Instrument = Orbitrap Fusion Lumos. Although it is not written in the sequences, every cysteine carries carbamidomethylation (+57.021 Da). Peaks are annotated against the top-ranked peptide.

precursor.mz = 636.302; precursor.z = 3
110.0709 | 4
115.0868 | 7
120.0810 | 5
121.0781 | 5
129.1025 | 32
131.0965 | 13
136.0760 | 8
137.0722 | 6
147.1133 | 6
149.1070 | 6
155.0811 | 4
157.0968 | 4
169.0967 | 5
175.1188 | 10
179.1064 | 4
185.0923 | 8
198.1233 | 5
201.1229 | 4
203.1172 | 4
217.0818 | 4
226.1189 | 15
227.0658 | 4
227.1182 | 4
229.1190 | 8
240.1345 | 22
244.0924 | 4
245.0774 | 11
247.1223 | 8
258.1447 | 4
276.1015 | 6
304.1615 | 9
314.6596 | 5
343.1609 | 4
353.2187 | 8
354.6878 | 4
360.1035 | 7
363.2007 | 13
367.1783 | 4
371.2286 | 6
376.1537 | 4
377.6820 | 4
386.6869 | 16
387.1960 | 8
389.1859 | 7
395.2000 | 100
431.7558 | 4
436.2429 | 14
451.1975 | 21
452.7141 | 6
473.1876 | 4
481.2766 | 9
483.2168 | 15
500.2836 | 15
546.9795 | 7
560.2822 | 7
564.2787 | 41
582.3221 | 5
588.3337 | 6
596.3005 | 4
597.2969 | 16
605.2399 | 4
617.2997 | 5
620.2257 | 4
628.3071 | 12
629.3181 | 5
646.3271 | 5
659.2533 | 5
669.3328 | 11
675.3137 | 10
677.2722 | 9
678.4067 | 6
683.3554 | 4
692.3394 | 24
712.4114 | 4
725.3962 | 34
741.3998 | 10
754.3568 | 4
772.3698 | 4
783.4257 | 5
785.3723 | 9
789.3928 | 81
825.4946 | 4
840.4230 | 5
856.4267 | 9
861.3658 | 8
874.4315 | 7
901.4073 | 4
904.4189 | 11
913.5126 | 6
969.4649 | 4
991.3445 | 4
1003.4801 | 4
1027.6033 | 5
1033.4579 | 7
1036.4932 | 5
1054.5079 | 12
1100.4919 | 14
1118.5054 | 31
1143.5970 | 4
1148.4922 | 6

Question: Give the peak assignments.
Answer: 175.1188 y1, 198.1233 internal PQ-CO, 201.1229 internal LD-CO, 217.0818 internal DE-CO, 226.1189 internal PQ, 227.0658 internal DE-H2O, 227.1182 internal PQ+i, 229.1190 internal LD, 240.1345 b2-H2O, 245.0774 internal DE, 258.1447 b2, 276.1015 internal GAM[+15.9949], 304.1615 y2, 314.6596 b6-H2O²⁺, 353.2187 b3-H2O, 360.1035 internal DED, 363.2007 y6-CH4SO²⁺, 371.2286 b3, 376.1537 internal M[+15.9949]LD, 386.6869 y6-NH3²⁺, 387.1960 y3-CH4SO, 389.1859 internal QLM[+15.9949], 395.2000 y6²⁺, 451.1975 y3, 452.7141 y7²⁺, 473.1876 internal LDED, 481.2766 b5-H2O, 500.2836 y4-CH4SO, 564.2787 y4, 582.3221 b6-CH4SO, 628.3071 b6-H2O, 629.3181 b6-H2O+i, 646.3271 b6, 675.3137 y5-NH3, 692.3394 y5, 725.3962 y6-CH4SO, 741.3998 b7-H2O, 772.3698 y6-NH3, 789.3928 y6, 840.4230 y7-CH4SO, 856.4267 b8-H2O, 874.4315 b8, 904.4189 y7, 969.4649 y8-CH4SO, 1003.4801 b9, 1033.4579 y8, 1054.5079 b10-CH4SO, 1100.4919 b10-H2O, 1118.5054 b10, 1148.4922 y9

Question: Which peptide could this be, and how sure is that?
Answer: EKLGAM[+15.9949]LDEDPQLM[+15.9949]ER
Probability correct: 99%

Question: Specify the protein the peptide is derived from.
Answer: Phragmoplastin DRP1C (DRP1C, Q8LF21), residues 575 to 590.